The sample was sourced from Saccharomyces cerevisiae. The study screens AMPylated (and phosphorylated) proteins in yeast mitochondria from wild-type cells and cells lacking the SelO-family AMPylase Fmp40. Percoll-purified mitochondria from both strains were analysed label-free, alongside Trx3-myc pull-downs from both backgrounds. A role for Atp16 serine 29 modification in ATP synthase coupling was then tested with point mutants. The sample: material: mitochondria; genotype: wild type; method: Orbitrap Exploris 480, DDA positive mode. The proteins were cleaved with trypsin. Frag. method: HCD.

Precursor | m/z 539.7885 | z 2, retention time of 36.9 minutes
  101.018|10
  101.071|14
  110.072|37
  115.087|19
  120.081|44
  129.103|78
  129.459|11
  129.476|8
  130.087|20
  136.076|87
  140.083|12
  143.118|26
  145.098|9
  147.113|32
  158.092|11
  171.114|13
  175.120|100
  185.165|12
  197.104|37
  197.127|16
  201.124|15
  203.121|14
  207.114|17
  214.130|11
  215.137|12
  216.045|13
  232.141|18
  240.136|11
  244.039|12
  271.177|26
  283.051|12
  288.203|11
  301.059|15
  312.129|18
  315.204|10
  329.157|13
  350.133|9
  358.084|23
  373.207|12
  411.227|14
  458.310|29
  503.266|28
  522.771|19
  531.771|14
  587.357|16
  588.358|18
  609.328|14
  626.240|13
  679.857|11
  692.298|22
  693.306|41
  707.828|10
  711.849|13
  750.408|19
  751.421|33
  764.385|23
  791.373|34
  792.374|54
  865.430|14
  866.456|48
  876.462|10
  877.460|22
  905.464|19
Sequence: GRDYEAVIR
Est. probability: 99%
Precursor error: +5.3 ppm; Backbone bonds with an ion: 7 of 8; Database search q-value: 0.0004
Annotated peaks: 175.120 y1 | 288.203 y2 | 458.310 y4 | 587.357 y5 | 750.408 y6 | 865.430 y7 | 214.130 b2 | 329.157 b3 | 692.298 b6 | 791.373 b7 | 158.092 y1-NH3 | 271.177 y2-NH3 | 197.104 b2-NH3 | 312.129 b3-NH3 | 136.076 imm(Y)